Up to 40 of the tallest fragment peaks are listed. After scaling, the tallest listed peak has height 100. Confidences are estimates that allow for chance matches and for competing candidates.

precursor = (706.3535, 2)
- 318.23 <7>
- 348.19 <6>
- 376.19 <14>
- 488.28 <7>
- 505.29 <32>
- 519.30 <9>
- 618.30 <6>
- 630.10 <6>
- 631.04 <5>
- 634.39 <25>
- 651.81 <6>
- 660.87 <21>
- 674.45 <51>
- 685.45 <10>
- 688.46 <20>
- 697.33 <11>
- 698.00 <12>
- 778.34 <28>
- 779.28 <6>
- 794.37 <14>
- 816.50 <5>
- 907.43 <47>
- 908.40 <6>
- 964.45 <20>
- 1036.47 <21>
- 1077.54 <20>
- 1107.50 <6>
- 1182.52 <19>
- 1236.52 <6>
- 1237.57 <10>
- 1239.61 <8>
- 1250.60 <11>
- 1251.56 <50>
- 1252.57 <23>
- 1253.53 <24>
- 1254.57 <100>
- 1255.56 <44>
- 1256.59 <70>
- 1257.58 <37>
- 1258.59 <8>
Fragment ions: {"618.30": "y(5)", "778.34": "y(6) +C[Carbamidomethyl]", "907.43": "y(7) +E", "1036.47": "y(8) +E", "376.19": "b(1) +[TMTpro]-A", "634.39": "b(3) +EE", "794.37": "b(4) +C[Carbamidomethyl]", "964.45": "b(6) +IG", "1077.54": "b(7) +L", "1237.57": "b(8) +C[Carbamidomethyl]", "318.23": "y(2)-NH3", "348.19": "a(1)", "505.29": "y(4) or b(2)", "697.33": "parent-H2O²⁺", "779.28": "y(6) isotope", "908.40": "y(7) isotope"}
Interpretation: [TMTpro]-AEEC[Carbamidomethyl]IGLC[Carbamidomethyl]R, 99%
Mods: a TMTpro tag on the N-terminus, carbamidomethylation on C4 and carbamidomethylation on C8
Mass error: +0.3 ppm
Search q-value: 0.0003
Source protein: Mediator of RNA polymerase II transcription subunit 24 (MED24, O75448)
Location: 114-122
Species: Homo sapiens
Neutral mass: 1410.692 Da
Residues whose order the peaks leave open: I5-G6

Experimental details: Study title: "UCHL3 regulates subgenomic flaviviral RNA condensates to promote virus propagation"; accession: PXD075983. In terms of species, the sample is from Homo sapiens. Sample details: strain: HEK293; material: streptavidin pulldown of cell lysate; extract: biotinylated proteins (BASU proximity labelling, streptavidin enrichment); mixed conditions: ZIKV sfRNA-BoxB or control RNA motif, Zika virus or mock infection. Digestion was done with trypsin. These are CID spectra acquired on Q Exactive HF. MS2 resolution: low (0.5 m/z tolerance).